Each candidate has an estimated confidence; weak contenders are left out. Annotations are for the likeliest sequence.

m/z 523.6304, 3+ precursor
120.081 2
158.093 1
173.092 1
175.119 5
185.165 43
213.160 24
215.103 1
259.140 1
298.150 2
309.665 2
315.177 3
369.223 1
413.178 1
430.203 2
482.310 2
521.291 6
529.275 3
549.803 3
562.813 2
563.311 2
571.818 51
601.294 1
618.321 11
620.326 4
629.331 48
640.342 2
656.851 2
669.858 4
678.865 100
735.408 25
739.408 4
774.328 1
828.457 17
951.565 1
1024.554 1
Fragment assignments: 175.119 = y1+, 618.321 = y6+, 309.665 = y6++, 828.457 = y8+, 521.291 = y10++, 571.818 = y11++, 629.331 = y12++, 678.865 = y13++, 735.408 = y14++, 213.160 = b2+, 951.565 = b9+, 158.093 = y1-NH3+, 259.140 = y2-NH3+, 601.294 = y6-NH3+, 1024.554 = y10-NH3+, 562.813 = y11-H2O++, 620.326 = y12-H2O++, 669.858 = y13-H2O++, 185.165 = a2+, 215.103 = VD internal, 315.177 = TGR internal, 430.203 = DTGR internal, 563.311 = y11-H2O++ isotope
Peptide: VLVDTGRPLPGTSTR
Estimated confidence: favoured
Also possible: VLVDTGRPIPGTSTR [outside chance]
I/L variants: identical fragment masses.

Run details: The sample is from Homo sapiens. Fragmentation was done with HCD.